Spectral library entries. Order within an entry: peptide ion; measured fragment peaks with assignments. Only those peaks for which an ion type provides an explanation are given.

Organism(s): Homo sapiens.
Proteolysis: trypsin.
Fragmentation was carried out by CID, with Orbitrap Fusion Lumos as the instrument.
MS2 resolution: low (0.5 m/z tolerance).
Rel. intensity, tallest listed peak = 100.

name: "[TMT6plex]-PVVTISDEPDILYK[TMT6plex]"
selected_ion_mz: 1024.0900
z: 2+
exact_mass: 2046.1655
moz: [376.3, 398.3, 426.4, 497.4, 525.4, 526.3, 539.5, 608.5, 626.5, 652.5, 653.4, 711.4, 721.5, 739.6, 765.6, 798.6, 826.6, 880.6, 923.7, 941.6, 942.6, 977.7, 978.7, 1015.1, 1042.7, 1070.7, 1088.7, 1106.7, 1107.8, 1221.7, 1282.8, 1283.8, 1290.8, 1308.8, 1309.7, 1367.8, 1395.9, 1421.8, 1422.7, 1490.8, 1504.9, 1508.9, 1522.9, 1524.0, 1621.9, 1623.0, 1672.0, 1721.0]
relInt: [16, 12, 24, 10, 45, 4, 23, 11, 37, 23, 2, 9, 21, 34, 68, 3, 21, 4, 4, 100, 8, 78, 4, 13, 8, 67, 25, 79, 8, 25, 56, 2, 4, 90, 8, 3, 18, 33, 3, 2, 4, 16, 70, 6, 29, 3, 20, 4]
assignment: ["y1", "a2", "b2", "a3", "b3", "b3 isotope", "y2", "b4-H2O", "b4", "y3", "y3 isotope", "y10²⁺ or a5", "b5-H2O", "b5", "y4", "a6", "b6", "y5", "b7-H2O", "b7", "b7 isotope", "y6", "y6 isotope", "prec-H2O²⁺", "a8", "b8", "y7-H2O", "y7", "y7 isotope", "y8", "b10", "b10 isotope", "y9-H2O", "y9", "y9 isotope", "a11", "b11", "y10", "y10 isotope", "b12-H2O", "y11-H2O", "b12", "y11", "y11 isotope", "y12", "y12 isotope", "b13", "y13"]
How sure: near certain, 99%

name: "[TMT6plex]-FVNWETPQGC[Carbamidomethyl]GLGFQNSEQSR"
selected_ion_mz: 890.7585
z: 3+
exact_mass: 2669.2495
moz: [390.4, 519.4, 590.4, 606.3, 607.5, 612.1, 691.8, 720.5, 724.9, 753.7, 776.4, 784.5, 810.3, 829.5, 832.9, 838.7, 848.4, 849.4, 905.6, 906.6, 995.6, 996.6, 1006.7, 1007.6, 1033.5, 1035.6, 1052.5, 1053.6, 1077.0, 1222.6, 1231.6, 1249.0, 1448.8, 1449.9, 1618.9]
relInt: [9, 7, 8, 16, 8, 11, 5, 57, 7, 18, 7, 7, 28, 10, 66, 15, 28, 16, 37, 21, 17, 9, 100, 61, 15, 5, 58, 35, 16, 9, 17, 11, 7, 8, 5]
assignment: ["y3", "y4", "b3", "y5", "y5 isotope", "y11²⁺", "y12²⁺", "y13²⁺ or y6", "b10²⁺", "b11²⁺", "b4", "y14²⁺", "b12²⁺", "b13-H2O²⁺", "y15²⁺", "b13²⁺", "y7", "y7 isotope", "b5", "b5 isotope", "y8", "y8 isotope", "b6", "b6 isotope", "b16²⁺", "y9-NH3", "y9", "y9 isotope", "b17²⁺", "y11", "b8", "b20²⁺", "b10", "b10 isotope", "b12"]
How sure: near certain, 99%